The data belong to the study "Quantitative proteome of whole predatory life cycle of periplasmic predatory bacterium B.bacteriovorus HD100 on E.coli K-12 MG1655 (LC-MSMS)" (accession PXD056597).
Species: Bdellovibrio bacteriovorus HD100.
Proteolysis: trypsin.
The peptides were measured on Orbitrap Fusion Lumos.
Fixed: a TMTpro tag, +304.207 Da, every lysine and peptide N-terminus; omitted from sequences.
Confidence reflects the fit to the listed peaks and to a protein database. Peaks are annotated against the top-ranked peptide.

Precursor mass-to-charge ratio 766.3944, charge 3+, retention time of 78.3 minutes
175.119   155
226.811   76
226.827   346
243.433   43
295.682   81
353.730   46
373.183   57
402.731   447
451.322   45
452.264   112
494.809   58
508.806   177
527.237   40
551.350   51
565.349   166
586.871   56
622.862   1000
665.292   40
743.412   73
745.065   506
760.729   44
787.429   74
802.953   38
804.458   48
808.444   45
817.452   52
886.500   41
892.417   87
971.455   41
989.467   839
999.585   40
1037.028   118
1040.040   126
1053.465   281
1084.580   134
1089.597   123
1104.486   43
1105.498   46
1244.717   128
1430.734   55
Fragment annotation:
175.12 y1 +R
665.29 y5
1053.47 y9
527.24 y9^2
295.68 b2^2 +ER
804.46 b4 +VD
402.73 b4^2
452.26 b5^2 +V
508.81 b6^2 +L
565.35 b7^2 +L
1244.72 b8 +D
622.86 b8^2
743.41 b11^2 +PGS
373.18 y3-CH4SO
892.42 y8-CH4SO
989.47 y9-CH4SO
787.43 b4-NH3
886.50 b5-NH3
999.59 b6-NH3
745.07 precursor-CH4SO^3
Sequence: ERVDVLLDPGSFVEM(ox)DR
P(correct): 99%
Molecular formula: C93[13C]7H162N24[15N]2O33S
Bonds covered: 9 of 16
Protein match: Propionyl-CoA carboxylase beta chain (pccB, Q6MGR4)
Protein positions: 45-61
Species: Bdellovibrio bacteriovorus